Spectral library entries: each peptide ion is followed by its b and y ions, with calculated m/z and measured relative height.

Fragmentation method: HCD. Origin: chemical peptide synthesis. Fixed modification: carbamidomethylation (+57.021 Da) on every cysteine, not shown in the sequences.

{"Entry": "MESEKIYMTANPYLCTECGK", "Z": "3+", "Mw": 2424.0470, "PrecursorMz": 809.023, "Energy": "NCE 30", "productMz": [147.1128,204.1343,261.0904,348.1224,364.1649,493.2075,557.2514,564.2466,594.2552,605.2599,698.3178,718.3440,754.2858,867.3699,881.4073,1012.4478,1030.4332,1031.4519,1127.4860,1184.5326,1241.5289,1298.5756], "RelativeIntensity": [11,17,40,6,29,9,8,100,29,7,6,22,81,89,14,20,40,21,99,16,14,20], "ann": ["y(1)","y(2)","b(2)","b(3)","y(3)","y(4)","b(9)++","y(9)++","y(5)","b(5)","b(12)++","b(6)","y(6)","y(7)","b(7)","b(8)","y(8)","b(17)++","y(9)","b(10)","y(10)","b(11)"]}

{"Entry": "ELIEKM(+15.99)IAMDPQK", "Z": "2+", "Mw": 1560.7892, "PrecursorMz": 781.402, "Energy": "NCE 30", "productMz": [147.1128,243.1339,275.1714,356.2180,372.2242,487.2511,539.2752,613.3555,618.2916,660.3385,689.3287,716.8806,802.4128,873.4750,944.5121,949.4482,1077.5431,1190.5796,1206.5857], "RelativeIntensity": [14,28,6,10,100,6,4,4,6,6,14,5,7,5,4,16,6,29,15], "ann": ["y(1)","b(2)","y(2)","b(3)","y(3)","y(4)","y(9)++","b(5)","y(5)","y(11)++","y(6)","y(12)++","y(7)","b(7)","b(8)","y(8)","y(9)","b(10)","y(10)"]}

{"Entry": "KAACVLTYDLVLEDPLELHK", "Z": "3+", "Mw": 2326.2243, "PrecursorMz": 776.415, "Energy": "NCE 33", "productMz": [147.1128,200.1394,284.1717,368.7213,397.2558,511.7524,526.2984,530.2755,643.3596,736.4352,744.4073,796.4055,851.4622,980.5048,1022.4976,1093.5887,1135.5817,1234.6500], "RelativeIntensity": [79,14,39,20,19,19,23,26,17,100,37,14,41,65,100,81,55,27], "ann": ["y(1)","b(2)","y(2)","y(6)++","y(3)","b(9)++","y(4)","b(5)","b(6)","y(6)","b(7)","b(14)++","y(7)","y(8)","b(9)","y(9)","b(10)","b(11)"]}

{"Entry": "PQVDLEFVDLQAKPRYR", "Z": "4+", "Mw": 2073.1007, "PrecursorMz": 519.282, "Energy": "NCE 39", "productMz": [175.1190,226.1186,296.1717,325.1870,338.1823,344.5418,360.2192,382.8841,395.7378,415.9069,440.2140,459.7670,494.2834,516.3091,553.2980,573.8226,591.3362,623.3568,682.3406,696.8909,719.4311,761.4122,790.4683,817.9543,829.4091,875.4678,918.5268,1146.6378], "RelativeIntensity": [14,45,3,20,3,2,4,1,14,1,45,23,1,72,19,100,12,45,20,25,3,5,4,1,4,2,2,1], "ann": ["y(1)","b(2)","y(4)++","b(3)","y(2)","y(8)+++","y(5)++","y(9)+++","y(6)++","y(10)+++","b(4)","y(7)++","y(3)","y(8)++","b(5)","y(9)++","y(4)","y(10)++","b(6)","y(11)++","y(5)","y(12)++","y(6)","y(13)++","b(7)","y(14)++","y(7)","y(9)"]}

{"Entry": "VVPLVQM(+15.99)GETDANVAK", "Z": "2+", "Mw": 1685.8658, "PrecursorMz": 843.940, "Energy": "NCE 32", "productMz": [147.1128,199.1441,218.1499,296.1969,317.2183,409.2809,431.2613,502.2984,508.3493,590.2692,617.3253,639.8033,696.3454,718.3730,744.8718,794.4060,847.4156,904.4371,1051.4724,1179.5310,1278.5995,1391.6835,1488.7363], "RelativeIntensity": [8,8,16,6,6,8,5,11,2,4,4,5,2,7,100,4,2,22,16,13,14,3,6], "ann": ["y(1)","b(2)","y(2)","b(3)","y(3)","b(4)","y(4)","y(5)","b(5)","y(11)++","y(6)","y(12)++","y(13)++","y(7)","y(14)++","y(15)++","y(8)","y(9)","y(10)","y(11)","y(12)","y(13)","y(14)"]}

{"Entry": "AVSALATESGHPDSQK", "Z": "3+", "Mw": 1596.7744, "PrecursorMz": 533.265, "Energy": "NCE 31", "productMz": [147.1128,171.1128,258.1448,275.1714,287.6452,329.1819,356.1747,362.2034,428.2014,442.2660,477.2303,492.7227,543.2465,574.2831,578.7651,635.3071,662.3124,670.8257,711.3420,714.3417,768.3635,855.3955,984.4381,1085.4858,1156.5229,1269.6069], "RelativeIntensity": [12,70,20,3,1,8,1,26,12,3,6,13,60,100,87,64,3,16,11,73,25,57,37,52,34,4], "ann": ["y(1)","b(2)","b(3)","y(2)","y(5)++","b(4)","y(6)++","y(3)","y(8)++","b(5)","y(4)","y(9)++","y(10)++","y(5)","y(11)++","y(12)++","b(14)++","y(13)++","y(6)","y(14)++","y(7)","y(8)","y(9)","y(10)","y(11)","y(12)"]}

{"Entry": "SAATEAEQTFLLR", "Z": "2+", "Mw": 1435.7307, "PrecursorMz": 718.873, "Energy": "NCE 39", "productMz": [159.0764,175.1190,230.1135,288.2030,331.1612,401.2871,460.2038,531.2409,548.3555,649.4032,660.2835,777.4617,906.5043,977.5414,1106.5841,1207.6317,1278.6688], "RelativeIntensity": [100,49,42,20,10,19,3,2,21,30,1,42,44,74,35,26,10], "ann": ["b(2)","y(1)","b(3)","y(2)","b(4)","y(3)","b(5)","b(6)","y(4)","y(5)","b(7)","y(6)","y(7)","y(8)","y(9)","y(10)","y(11)"]}

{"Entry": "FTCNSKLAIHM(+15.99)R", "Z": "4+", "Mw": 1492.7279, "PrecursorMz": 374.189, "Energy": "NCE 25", "productMz": [175.1190,230.1103,249.1234,286.6523,322.1544,322.1709,324.5200,362.5343,378.7129,415.8779,442.7604,449.5604,459.2133,486.2764,518.2682,543.2979,572.2973,623.3132,643.3344,756.4185], "RelativeIntensity": [12,10,7,6,8,3,1,3,8,62,7,100,27,15,1,44,12,19,14,7], "ann": ["y(1)","y(3)++","b(2)","y(4)++","y(2)","y(5)++","y(8)+++","y(9)+++","y(6)++","y(10)+++","y(7)++","y(11)+++","y(3)","y(8)++","b(9)++","y(9)++","y(4)","y(10)++","y(5)","y(6)"]}

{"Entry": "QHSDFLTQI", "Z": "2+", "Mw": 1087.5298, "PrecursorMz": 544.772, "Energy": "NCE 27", "productMz": [132.1019,260.1605,266.1248,353.1568,361.2082,364.6718,415.1956,468.1837,615.2521,728.3362,829.3839,957.4424], "RelativeIntensity": [32,31,10,3,19,7,14,6,58,100,33,21], "ann": ["y(1)","y(2)","b(2)","b(3)","y(3)","b(6)++","b(7)++","b(4)","b(5)","b(6)","b(7)","b(8)"]}

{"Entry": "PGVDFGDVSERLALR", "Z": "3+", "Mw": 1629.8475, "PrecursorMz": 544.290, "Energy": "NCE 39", "productMz": [155.0815,175.1190,254.1499,288.2030,314.7163,359.2401,369.1768,379.2376,422.7536,472.2878,529.8013,558.3120,628.4253,631.8462,688.2937,689.3597,738.8939,767.4046,844.4999,1115.6167,1377.7122], "RelativeIntensity": [73,44,12,4,12,5,18,2,5,78,5,24,2,100,3,51,21,83,2,2,1], "ann": ["b(2)","y(1)","b(3)","y(2)","y(5)++","y(3)","b(4)","y(6)++","y(7)++","y(8)++","y(9)++","y(10)++","y(5)","y(11)++","b(7)","y(12)++","y(13)++","y(14)++","y(7)","y(10)","y(12)"]}